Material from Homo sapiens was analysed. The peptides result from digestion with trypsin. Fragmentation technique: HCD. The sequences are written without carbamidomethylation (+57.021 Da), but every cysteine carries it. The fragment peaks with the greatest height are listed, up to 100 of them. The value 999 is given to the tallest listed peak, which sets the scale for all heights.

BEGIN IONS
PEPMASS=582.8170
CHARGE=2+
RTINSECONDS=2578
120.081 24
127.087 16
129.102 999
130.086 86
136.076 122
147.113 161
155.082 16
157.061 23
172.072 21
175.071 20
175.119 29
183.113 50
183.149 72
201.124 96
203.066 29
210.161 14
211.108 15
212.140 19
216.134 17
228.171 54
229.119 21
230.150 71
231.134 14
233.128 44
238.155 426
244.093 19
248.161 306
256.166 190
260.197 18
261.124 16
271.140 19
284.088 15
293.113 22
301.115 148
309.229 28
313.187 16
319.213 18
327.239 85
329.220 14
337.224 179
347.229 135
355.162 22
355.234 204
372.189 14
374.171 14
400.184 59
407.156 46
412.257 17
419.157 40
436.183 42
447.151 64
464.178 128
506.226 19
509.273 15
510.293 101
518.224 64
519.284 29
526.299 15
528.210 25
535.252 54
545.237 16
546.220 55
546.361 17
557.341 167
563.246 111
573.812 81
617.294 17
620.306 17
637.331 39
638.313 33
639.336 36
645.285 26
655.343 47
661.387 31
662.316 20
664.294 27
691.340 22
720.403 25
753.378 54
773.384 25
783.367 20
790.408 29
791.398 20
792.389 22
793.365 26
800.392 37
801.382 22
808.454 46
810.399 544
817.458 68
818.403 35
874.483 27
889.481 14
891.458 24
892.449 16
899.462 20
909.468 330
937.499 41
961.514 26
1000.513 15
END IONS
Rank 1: VRVGNEYVTK
Assignment confidence: 0.90
Alternatives: n/a
Elemental formula: C51H85N15O16
Calculated mass: 1163.6299 Da
Precursor error: -8.9 ppm
Bonds covered: 8 of 9
Protein match: Myosin-7B (MYH7B, A7E2Y1)
Precursor neutral mass: 1163.619 Da
Residues the ladder does not order: V1-R2
What each peak is: 129.102 y(1)-H2O, 130.086 y(1)-NH3, 136.076 imm. Y, 147.113 y(1), 230.150 y(2)-H2O, 231.134 y(2)-NH3, 248.161 y(2), 271.140 internal-VGN, 301.115 internal-GNE, 329.220 y(3)-H2O, 347.229 y(3), 400.184 internal-VGNE, 407.156 internal-NEY, 464.178 internal-GNEY, 506.226 internal-NEYV, 510.293 y(4), 573.812 precursor-H2O 2+, 639.336 y(5), 753.378 y(6), 792.389 y(7)-H2O, 793.365 y(7)-NH3, 801.382 b(7)-NH3, 810.399 y(7), 891.458 y(8)-H2O, 892.449 y(8)-NH3, 909.468 y(8), 1000.513 b(9)-H2O